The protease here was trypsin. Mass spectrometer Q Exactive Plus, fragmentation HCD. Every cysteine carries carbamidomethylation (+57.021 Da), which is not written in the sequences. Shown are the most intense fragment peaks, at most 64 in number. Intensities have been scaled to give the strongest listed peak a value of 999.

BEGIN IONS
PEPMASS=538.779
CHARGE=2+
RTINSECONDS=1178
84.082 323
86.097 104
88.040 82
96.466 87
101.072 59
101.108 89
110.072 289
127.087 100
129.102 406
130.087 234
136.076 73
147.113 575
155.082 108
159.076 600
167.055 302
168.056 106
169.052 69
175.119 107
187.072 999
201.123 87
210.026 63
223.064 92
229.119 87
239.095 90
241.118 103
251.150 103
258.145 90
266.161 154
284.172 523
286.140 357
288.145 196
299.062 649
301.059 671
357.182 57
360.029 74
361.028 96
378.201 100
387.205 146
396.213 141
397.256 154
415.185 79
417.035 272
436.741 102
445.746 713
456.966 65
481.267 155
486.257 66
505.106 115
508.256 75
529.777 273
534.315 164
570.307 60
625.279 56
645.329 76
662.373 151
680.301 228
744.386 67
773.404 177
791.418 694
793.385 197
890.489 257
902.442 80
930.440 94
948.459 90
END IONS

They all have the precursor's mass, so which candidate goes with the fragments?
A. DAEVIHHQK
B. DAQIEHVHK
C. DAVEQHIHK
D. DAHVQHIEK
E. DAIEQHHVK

C fits best. Matching the b and y ions to the spectrum gives 8 for A, 8 for B, 16 for C, 6 for D and 6 for E.

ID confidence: 99%
Fragment annotation: {"187.072": "b2", "445.746": "y7++", "791.418": "y6", "159.076": "a2", "147.113": "y1", "284.172": "y2", "129.102": "y1-H2O", "286.140": "b3", "84.082": "K-NH3 immonium", "110.072": "H immonium", "529.777": "precursor-H2O++", "890.489": "y7", "130.087": "y1-NH3", "680.301": "b6", "793.385": "b7", "773.404": "y6-H2O", "534.315": "y4", "481.267": "y8++", "397.256": "y3", "266.161": "y2-H2O", "662.373": "y5", "387.205": "y6-H2O++", "396.213": "y6++", "86.097": "L/I immonium", "251.150": "int(HI)", "436.741": "y7-H2O++", "930.440": "b8", "258.145": "a3", "101.108": "K immonium", "201.123": "int(VE-CO)", "229.119": "int(VE)", "88.040": "a1", "415.185": "b4", "508.256": "int(EQHI)", "101.072": "Q immonium"}